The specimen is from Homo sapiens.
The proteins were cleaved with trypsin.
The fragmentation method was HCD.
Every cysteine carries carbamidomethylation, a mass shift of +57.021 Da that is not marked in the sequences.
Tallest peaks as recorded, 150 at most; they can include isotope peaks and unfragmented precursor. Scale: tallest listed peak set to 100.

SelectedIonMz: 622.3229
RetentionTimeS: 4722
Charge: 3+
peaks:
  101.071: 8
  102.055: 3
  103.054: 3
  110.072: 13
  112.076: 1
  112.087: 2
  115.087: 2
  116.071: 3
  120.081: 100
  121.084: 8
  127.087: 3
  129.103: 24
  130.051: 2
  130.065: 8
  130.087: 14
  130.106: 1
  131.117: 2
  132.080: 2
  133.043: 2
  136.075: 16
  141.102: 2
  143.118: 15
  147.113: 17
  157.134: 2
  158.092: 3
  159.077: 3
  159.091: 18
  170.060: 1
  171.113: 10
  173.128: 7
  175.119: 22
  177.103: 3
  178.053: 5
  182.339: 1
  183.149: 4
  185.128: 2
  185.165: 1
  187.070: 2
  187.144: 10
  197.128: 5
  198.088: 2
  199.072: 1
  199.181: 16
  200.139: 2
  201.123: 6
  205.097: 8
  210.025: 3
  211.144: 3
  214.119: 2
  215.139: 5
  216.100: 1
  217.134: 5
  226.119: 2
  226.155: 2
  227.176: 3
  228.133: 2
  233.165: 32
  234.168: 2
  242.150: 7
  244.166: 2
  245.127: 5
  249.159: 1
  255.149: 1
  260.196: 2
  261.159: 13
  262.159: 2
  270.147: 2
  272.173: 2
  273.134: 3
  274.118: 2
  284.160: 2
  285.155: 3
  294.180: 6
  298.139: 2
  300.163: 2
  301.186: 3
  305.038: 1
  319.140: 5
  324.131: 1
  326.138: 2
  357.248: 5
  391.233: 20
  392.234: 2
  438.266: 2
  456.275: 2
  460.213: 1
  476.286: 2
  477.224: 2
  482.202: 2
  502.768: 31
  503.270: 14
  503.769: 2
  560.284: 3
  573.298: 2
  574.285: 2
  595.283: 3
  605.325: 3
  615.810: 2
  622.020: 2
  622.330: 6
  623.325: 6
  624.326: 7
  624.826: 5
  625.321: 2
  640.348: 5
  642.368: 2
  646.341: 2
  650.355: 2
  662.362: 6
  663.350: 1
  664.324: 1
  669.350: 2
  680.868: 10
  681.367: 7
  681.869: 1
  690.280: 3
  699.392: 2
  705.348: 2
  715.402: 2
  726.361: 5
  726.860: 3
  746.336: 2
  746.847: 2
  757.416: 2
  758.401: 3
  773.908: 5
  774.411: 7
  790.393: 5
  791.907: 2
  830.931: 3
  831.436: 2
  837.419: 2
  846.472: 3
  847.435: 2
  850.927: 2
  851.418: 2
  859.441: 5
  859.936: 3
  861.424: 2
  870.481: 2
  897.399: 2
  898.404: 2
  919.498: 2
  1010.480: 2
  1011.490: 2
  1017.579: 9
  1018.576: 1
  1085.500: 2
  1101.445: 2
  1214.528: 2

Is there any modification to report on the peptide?
Negative.

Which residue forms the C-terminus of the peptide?
It is arginine (R).

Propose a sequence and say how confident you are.
FGNWLKDARDWTISR, confident

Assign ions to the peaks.
- 120.081: immonium F
- 502.768: y8++
- 175.119: y1
- 159.091: immonium W
- 503.270: y8++ 13C
- 680.868: y11++
- 121.084: immonium F 13C
- 205.097: b2
- 624.326: y10++
- 681.367: y11++ 13C
- 774.411: y12++ 13C
- 662.362: y5
- 319.140: b3
- 624.826: y10++ 13C
- 859.441: y14++
- 245.127: y2-NH3
- 773.908: y12++
- 177.103: a2
- 859.936: y14++ 13C
- 158.092: y1-NH3
- 560.284: y9++
- 830.931: y13++
- 503.769: y8++ 13C2
- 850.927: y14-NH3++
- 573.298: y14+++
- 112.087: immonium R-NH3
- 831.436: y13++ 13C
- 861.424: b7
- 615.810: y10-NH3++
- 476.286: y4
- 681.869: y11++ 13C2